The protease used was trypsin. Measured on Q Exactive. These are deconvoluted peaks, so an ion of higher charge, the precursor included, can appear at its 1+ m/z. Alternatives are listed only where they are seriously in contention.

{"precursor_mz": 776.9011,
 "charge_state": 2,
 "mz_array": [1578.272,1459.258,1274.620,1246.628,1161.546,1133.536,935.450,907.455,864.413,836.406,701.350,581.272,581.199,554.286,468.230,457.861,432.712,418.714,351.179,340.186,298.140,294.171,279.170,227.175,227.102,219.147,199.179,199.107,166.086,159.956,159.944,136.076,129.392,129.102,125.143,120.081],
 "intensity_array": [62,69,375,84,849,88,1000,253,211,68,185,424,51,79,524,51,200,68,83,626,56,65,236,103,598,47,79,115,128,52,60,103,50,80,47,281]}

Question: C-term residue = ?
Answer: That is phenylalanine (F).

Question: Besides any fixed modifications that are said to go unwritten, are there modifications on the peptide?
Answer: No, none.

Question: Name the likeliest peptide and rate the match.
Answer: RHPYFYAPELLF (0.99)

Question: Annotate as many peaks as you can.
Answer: 120.081 -> Imm-F, 136.076 -> Imm-Y, 166.086 -> y1, 199.107 -> internal PE-CO, 199.179 -> internal LL-CO, 227.102 -> internal PE, 227.175 -> internal LL, 279.170 -> y2, 294.171 -> b2, 298.140 -> internal APE, 340.186 -> internal PEL, 432.712 -> b6²⁺, 468.230 -> b7²⁺, 554.286 -> b4, 581.272 -> b9²⁺, 701.350 -> b5, 864.413 -> b6, 907.455 -> a7, 935.450 -> b7, 1161.546 -> b9, 1246.628 -> a10, 1274.620 -> b10

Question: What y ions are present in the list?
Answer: y1 and y2.

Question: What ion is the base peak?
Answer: The annotation at m/z 935.450 is b7, which stands for the first 7 residues (RHPYFYA), charge 1+.